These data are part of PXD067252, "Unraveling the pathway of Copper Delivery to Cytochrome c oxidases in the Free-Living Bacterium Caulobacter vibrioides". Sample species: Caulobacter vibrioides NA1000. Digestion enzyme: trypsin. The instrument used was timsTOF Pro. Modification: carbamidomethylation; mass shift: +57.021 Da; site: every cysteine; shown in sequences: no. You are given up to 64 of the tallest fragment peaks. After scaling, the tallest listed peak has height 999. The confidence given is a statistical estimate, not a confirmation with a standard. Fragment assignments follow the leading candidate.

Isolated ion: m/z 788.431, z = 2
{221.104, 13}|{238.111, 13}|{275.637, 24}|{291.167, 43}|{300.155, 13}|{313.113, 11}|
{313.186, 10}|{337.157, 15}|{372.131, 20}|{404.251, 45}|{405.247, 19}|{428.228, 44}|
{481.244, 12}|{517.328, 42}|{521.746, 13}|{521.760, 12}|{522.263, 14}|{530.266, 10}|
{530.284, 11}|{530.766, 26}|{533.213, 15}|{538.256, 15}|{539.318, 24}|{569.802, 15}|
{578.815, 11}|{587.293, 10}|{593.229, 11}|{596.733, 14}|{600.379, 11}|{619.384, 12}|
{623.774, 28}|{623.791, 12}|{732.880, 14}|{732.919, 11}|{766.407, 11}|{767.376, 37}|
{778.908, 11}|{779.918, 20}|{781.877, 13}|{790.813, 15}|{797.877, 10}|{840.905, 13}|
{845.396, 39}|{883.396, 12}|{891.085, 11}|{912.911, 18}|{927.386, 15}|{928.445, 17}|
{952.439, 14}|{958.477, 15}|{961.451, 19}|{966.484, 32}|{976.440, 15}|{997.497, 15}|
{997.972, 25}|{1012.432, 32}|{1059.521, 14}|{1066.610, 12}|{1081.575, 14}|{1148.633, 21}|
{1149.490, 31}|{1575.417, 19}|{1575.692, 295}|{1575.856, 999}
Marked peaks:
y3 291.167
y4 404.251
y5 517.328
y11 1148.633
b4 428.228
b8 845.396
b9 958.477
b10 1059.521
b10^2 530.266
y6-H2O 600.379
prec-NH3^2 779.918
prec 1575.856
Peptide candidates:
- RVGDTGQMLTLIGSK 90%
Modifications: none
Theoretical neutral mass: 1574.8450 Da
Share of listed intensity explained: 54%
Cleavages seen: 6 of 14
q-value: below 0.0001
Taxon: Caulobacter vibrioides
Neutral mass: 1574.847 Da
Stretches of unproven order: R1-D4, T5-M8, G13-K15